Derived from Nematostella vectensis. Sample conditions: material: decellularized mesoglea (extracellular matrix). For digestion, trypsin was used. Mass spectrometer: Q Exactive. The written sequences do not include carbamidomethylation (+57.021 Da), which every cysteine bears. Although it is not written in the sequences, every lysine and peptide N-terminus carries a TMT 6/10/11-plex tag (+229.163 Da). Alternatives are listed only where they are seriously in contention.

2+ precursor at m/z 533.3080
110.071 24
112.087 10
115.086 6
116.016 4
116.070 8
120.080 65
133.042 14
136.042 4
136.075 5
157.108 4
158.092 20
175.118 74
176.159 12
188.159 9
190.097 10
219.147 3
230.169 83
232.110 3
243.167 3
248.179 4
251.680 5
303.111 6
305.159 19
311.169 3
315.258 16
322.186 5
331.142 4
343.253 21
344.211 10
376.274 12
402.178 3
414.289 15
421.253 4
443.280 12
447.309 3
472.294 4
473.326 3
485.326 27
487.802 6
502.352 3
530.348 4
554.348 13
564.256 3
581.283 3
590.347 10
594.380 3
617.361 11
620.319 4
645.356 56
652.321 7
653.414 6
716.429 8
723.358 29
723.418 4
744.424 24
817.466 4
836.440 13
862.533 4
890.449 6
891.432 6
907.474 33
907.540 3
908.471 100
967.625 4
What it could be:
1. LAACVFR | 99%
PTMs: only the fixed ones; Molecular formula: C45[13C]4H81N12[15N]O11S; Bond coverage: 6 of 6; Source protein: EF-hand domain-containing protein (NEMVEDRAFT_v1g115225, A7SEC3); Organism: Nematostella vectensis; Precursor neutral mass: 1064.601 Da; Order taken from the database: none
Annotation: 112.087 immonium R-NH3, 120.080 immonium F, 133.042 immonium C(cam), 157.108 y1-H2O, 158.092 y1-NH3, 175.118 y1, 230.169 cleaved tag, 303.111 internal-AAC, 305.159 y2-NH3, 315.258 a1, 322.186 y2, 331.142 internal-ACV, 343.253 b1, 402.178 internal-AACV, 414.289 b2, 421.253 y3, 485.326 b3, 564.256 y4-NH3, 581.283 y4, 617.361 a4, 645.356 b4, 652.321 y5, 716.429 a5, 723.358 y6, 744.424 b5